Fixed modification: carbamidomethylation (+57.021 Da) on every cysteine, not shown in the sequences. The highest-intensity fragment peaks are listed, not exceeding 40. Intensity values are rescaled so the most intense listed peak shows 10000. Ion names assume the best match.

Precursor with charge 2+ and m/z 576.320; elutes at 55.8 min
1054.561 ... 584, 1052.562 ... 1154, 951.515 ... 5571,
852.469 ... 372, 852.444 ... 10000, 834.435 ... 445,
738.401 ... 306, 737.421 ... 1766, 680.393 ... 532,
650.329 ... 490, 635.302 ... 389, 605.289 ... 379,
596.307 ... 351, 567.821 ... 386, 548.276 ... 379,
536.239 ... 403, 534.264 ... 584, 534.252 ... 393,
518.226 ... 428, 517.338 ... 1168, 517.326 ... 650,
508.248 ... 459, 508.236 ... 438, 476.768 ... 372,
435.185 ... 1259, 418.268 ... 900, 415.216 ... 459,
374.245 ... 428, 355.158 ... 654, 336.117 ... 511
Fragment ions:
336.117,internal DGY
415.216,b(4)
418.268,y(4)
435.185,internal VDGY
517.338,y(5)
635.302,b(6)
680.393,y(6)
737.421,y(7)
834.435,y(8)-H2O
852.444,y(8)
951.515,y(9)
1052.562,y(10)
Putative peptide: VTVDGYVITGK (confident, 99%)
Modifications: none | Elemental formula: C52H86N12O17 | Calculated monoisotopic mass: 1150.6234 Da | Measured neutral mass: 1150.625 Da | Order not shown by the fragments: I8-K11

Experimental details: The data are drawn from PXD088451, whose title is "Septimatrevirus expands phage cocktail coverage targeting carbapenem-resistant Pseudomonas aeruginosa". The digestion used trypsin. MS/MS acquired on timsTOF HT.